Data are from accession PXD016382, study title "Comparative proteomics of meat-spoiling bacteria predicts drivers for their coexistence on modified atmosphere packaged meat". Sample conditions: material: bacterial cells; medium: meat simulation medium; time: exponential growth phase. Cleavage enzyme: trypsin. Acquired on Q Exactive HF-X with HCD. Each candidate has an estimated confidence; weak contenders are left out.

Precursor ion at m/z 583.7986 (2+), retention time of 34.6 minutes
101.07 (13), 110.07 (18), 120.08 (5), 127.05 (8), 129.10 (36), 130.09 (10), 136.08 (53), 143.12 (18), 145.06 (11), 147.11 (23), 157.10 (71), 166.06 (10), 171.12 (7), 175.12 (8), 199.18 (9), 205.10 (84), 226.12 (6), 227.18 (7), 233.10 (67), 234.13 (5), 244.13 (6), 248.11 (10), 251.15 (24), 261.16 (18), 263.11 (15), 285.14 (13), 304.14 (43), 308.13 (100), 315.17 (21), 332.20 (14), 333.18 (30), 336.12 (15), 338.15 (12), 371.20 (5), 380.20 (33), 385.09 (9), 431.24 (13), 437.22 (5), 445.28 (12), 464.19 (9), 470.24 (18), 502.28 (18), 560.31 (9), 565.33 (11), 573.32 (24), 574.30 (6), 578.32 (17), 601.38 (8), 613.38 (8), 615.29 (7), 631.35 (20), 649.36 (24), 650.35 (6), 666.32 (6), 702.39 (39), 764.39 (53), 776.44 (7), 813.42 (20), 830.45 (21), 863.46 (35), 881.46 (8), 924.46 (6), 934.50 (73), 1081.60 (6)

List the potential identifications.
TMAVN[+0.9840]AGSSSLK (prob. 99%)

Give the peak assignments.
- y_1, 147.11
- y_6, 578.32
- y_7, 649.36
- y_8, 764.39
- y_9, 863.46
- y_10, 934.50
- b_2, 233.10
- b_3, 304.14
- y_1-H2O, 129.10
- y_1-NH3, 130.09
- y_6-H2O, 560.31
- y_7-H2O, 631.35
- a_2, 205.10

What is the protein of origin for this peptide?
Acetate kinase (ackA, A0AB35FXS6, Leuconostoc gelidum), residues 4 to 15; it is shared, with other genes numbering 1.